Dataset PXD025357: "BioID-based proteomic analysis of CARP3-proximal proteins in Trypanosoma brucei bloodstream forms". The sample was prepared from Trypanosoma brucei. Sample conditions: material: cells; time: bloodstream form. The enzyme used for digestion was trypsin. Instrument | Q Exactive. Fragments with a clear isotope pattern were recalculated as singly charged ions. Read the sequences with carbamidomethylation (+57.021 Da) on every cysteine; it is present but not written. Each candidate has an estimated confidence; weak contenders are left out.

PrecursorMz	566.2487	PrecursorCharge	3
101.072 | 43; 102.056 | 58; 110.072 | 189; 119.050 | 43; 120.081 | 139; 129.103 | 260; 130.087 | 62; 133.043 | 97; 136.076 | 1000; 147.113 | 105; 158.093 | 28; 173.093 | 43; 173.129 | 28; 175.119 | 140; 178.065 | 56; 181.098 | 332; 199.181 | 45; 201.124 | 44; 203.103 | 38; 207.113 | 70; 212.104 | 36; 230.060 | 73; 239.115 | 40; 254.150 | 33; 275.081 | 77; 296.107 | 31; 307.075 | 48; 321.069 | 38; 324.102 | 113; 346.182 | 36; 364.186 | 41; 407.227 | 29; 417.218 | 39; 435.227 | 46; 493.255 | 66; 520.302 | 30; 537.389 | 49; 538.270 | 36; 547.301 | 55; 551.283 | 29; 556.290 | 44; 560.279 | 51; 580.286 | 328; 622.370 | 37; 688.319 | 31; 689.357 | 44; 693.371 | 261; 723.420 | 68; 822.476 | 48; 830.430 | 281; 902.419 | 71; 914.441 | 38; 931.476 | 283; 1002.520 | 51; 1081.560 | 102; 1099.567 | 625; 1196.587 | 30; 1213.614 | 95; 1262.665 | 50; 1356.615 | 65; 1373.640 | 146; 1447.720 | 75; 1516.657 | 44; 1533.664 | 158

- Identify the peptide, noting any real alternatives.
  - YCCNPATHLSFGNR - very strong

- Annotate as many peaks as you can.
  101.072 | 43 unassigned; 102.056 | 58 unassigned; 110.072 | 189 H immonium; 119.050 | 43 unassigned; 120.081 | 139 F immonium; 129.103 | 260 unassigned; 130.087 | 62 unassigned; 133.043 | 97 C(cam) immonium; 136.076 | 1000 Y immonium; 147.113 | 105 unassigned; 158.093 | 28 y1-NH3; 173.093 | 43 int AT; 173.129 | 28 int LS-CO; 175.119 | 140 y1; 178.065 | 56 unassigned; 181.098 | 332 unassigned; 199.181 | 45 unassigned; 201.124 | 44 int LS; 203.103 | 38 unassigned; 207.113 | 70 unassigned; 212.104 | 36 int NP; 230.060 | 73 unassigned; 239.115 | 40 int TH; 254.150 | 33 unassigned; 275.081 | 77 int CN; 296.107 | 31 a2; 307.075 | 48 unassigned; 321.069 | 38 int CC; 324.102 | 113 b2; 346.182 | 36 y3; 364.186 | 41 unassigned; 407.227 | 29 unassigned; 417.218 | 39 unassigned; 435.227 | 46 unassigned; 493.255 | 66 y4; 520.302 | 30 unassigned; 537.389 | 49 unassigned; 538.270 | 36 unassigned; 547.301 | 55 unassigned; 551.283 | 29 unassigned; 556.290 | 44 unassigned; 560.279 | 51 unassigned; 580.286 | 328 y5; 622.370 | 37 unassigned; 688.319 | 31 unassigned; 689.357 | 44 unassigned; 693.371 | 261 y6; 723.420 | 68 unassigned; 822.476 | 48 unassigned; 830.430 | 281 y7; 902.419 | 71 unassigned; 914.441 | 38 unassigned; 931.476 | 283 y8; 1002.520 | 51 y9; 1081.560 | 102 y10-H2O; 1099.567 | 625 y10; 1196.587 | 30 y11-NH3; 1213.614 | 95 y11; 1262.665 | 50 unassigned; 1356.615 | 65 y12-NH3; 1373.640 | 146 y12; 1447.720 | 75 unassigned; 1516.657 | 44 y13-NH3; 1533.664 | 158 y13